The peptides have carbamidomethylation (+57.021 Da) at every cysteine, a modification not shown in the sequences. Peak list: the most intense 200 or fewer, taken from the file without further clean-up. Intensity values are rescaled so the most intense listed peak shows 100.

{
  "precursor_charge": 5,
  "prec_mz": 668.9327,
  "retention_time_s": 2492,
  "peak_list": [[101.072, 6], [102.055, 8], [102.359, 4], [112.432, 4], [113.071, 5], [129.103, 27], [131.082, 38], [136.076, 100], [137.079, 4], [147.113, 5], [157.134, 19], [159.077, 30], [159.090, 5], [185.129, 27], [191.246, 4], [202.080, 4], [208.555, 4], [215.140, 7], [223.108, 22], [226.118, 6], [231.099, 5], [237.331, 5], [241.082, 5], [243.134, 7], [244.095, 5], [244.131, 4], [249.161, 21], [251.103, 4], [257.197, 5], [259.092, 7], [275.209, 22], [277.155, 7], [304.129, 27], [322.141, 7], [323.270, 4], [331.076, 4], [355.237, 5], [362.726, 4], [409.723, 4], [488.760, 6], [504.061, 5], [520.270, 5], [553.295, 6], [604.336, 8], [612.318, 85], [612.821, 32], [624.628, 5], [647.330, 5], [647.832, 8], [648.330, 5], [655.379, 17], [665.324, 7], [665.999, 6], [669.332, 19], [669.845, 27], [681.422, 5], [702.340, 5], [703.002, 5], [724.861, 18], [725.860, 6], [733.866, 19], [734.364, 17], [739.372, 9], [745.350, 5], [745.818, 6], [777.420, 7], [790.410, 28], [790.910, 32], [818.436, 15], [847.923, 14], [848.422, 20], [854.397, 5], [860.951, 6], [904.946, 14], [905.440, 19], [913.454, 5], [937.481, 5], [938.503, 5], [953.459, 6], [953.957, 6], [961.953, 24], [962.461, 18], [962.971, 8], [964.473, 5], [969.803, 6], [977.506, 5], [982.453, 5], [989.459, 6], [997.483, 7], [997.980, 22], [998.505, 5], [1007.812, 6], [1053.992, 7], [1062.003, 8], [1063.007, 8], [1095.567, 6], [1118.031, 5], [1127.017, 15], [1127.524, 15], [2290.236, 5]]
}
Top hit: ASYLDKVQALEEANNDLENKIQDWYDKK
Confidence in the match: 99%
Modifications: none; Chemical formula: C147H226N38O51; Source protein: Keratin, type I cytoskeletal 9 (KRT9, P35527); Species: Homo sapiens; Neutral mass: 3339.627 Da
Fragment annotation: imm Y (136.076), y9^2 (612.318), a2 (131.082), y9^2 13C (612.821), y12^2 13C (790.910), b2 (159.077), y12^2 (790.410), y1-H2O (129.103), internal AL (185.129), b3-H2O (304.129), y15^2 (961.953), y2 (275.209), internal SY-CO (223.108), y13^2 13C (848.422), internal AL-CO (157.134), y11^2 (733.866), y14^2 13C (905.440), y15^2 13C (962.461), y11-H2O^2 (724.861), y11^2 13C (734.364), y14^2 (904.946), y13^2 (847.923), y5 (739.372), imm E (102.055), y17^2 (1062.003), y15^2 13C2 (962.971), internal EE (259.092), y16^2 (997.483), internal LE-CO (215.140), b7 (777.420), y16^3 (665.324), b3 (322.141), internal LE (243.134), y4^2 (277.155), y4 (553.295), b9^2 (488.760), y15-NH3^2 13C (953.957), imm Q (101.072), y8 (1095.567), y15-NH3^2 (953.459), y6 (854.397), imm W (159.090), y1 (147.113), y18-NH3^2 (1118.031), internal EE-CO (231.099), y7 (982.453), y2-H2O (257.197), internal EE-H2O (241.082), internal EN (244.095), internal SY (251.103), internal DK (244.131), imm Y 13C (137.079)

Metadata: The origin of the sample is Homo sapiens. FLAG-OTUB1 immunoprecipitation (anti-FLAG M2 agarose) from HEK293 lysates, bead washes, digestion; LC-MS/MS on Q Exactive, MaxQuant search against human UniProt with hydroxylation/oxidation as variable modifications. The sample: strain: HEK293; material: cells; extract: anti-FLAG immunoprecipitate; treatment: non-targeting siRNA. The method of fragmentation was HCD.